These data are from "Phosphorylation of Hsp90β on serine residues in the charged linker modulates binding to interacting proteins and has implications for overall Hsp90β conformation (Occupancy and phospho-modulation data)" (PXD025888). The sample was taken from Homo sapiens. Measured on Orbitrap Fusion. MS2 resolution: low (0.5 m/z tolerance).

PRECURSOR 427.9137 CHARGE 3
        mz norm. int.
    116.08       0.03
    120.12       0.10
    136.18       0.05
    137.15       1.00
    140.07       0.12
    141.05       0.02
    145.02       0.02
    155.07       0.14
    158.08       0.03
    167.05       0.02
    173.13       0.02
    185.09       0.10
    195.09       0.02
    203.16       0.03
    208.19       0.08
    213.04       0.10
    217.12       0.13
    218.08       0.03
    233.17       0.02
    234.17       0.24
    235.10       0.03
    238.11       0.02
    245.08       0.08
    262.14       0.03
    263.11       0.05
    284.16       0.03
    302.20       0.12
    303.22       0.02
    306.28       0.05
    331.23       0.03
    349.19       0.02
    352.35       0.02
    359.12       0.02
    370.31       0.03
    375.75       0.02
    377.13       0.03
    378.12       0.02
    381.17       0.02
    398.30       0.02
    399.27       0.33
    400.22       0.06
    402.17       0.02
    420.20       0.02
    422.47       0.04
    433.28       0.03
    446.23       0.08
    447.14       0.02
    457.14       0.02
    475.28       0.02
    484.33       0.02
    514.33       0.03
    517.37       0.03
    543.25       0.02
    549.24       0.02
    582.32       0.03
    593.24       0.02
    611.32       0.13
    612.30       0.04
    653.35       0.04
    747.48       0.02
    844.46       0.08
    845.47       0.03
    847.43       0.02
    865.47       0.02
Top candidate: ETAK[Label:13C(6)15N(2)]PK[Label:13C(6)15N(2)]PDPFK[Label:13C(6)15N(2)]
Reliability: 0.99
Chemical formula: C40[13C]18H92N8[15N]6O17
Precursor mass error: +0.1 ppm
Share of listed intensity explained: 55%
Protein match: A-kinase anchor protein 8 (AKAP8, O43823)
Organism: Homo sapiens
Neutral mass: 1280.719 Da
Stretches of unproven order: E1-K4
Fragment matches:
  137.15 y_1-18
  399.27 y_3
  155.07 y_1
  611.32 y_5
  302.20 y_2
  120.12 imm F
  213.04 b_2-18
  844.46 y_7
  400.22 y_3 13C
  306.28 y_5^2
  653.35 b_6-18
  612.30 y_5 13C
  203.16 a_2
  514.33 y_4
  845.47 y_7 13C
  747.48 y_6